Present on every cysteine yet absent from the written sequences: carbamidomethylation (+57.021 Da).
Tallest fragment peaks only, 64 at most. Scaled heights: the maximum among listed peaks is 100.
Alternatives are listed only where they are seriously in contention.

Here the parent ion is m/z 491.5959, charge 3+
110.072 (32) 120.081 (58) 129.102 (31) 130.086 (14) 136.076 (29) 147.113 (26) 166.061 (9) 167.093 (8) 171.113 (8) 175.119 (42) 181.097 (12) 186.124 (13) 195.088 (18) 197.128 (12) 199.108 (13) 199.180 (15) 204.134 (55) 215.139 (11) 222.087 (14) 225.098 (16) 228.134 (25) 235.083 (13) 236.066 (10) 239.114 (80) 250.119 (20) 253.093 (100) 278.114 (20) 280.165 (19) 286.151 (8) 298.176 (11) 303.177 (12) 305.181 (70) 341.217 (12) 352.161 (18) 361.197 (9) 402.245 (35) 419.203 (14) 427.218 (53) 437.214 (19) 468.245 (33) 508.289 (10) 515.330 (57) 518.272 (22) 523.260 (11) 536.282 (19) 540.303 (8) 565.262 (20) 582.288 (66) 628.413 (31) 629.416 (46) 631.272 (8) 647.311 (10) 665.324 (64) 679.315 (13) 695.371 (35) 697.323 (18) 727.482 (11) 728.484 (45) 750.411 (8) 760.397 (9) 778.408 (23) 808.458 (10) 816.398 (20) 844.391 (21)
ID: THPTVELLNYTGK
Confidence: very strong, 99%
Lower-ranked matches: nothing close
PTMs: none
Formula: C66H105N17O21
Intensity explained: 57%
Cleavages seen: 10 of 12
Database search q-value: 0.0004
Precursor neutral mass: 1471.766 Da
Residues the ladder does not order: T1-H2, P3-T4
Peak labels: 147.113 = y1+, 204.134 = y2+, 305.181 = y3+, 468.245 = y4+, 582.288 = y5+, 695.371 = y6+, 808.458 = y7+, 239.114 = b2+, 437.214 = b4+, 536.282 = b5+, 665.324 = b6+, 778.408 = b7+, 129.102 = y1-H2O+, 130.086 = y1-NH3+, 186.124 = y2-H2O+, 565.262 = y5-NH3+, 419.203 = b4-H2O+, 518.272 = b5-H2O+, 647.311 = b6-H2O+, 760.397 = b7-H2O+, 508.289 = a5+, 750.411 = a7+, 171.113 = int PT-CO, 181.097 = int PT-H2O, 199.108 = int PT, 228.134 = int LN, 250.119 = int NY-CO, 278.114 = int NY, 280.165 = int PTV-H2O, 298.176 = int PTV, 341.217 = int LLN, 427.218 = int PTVE, 540.303 = int PTVEL, 110.072 = imm H, 136.076 = imm Y

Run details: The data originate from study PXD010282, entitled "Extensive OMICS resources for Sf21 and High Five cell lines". The study covers Spodoptera frugiperda and Trichoplusia ni. Cleavage enzyme: trypsin. Fragment peaks have been charge-reduced to 1+ wherever their charge could be determined.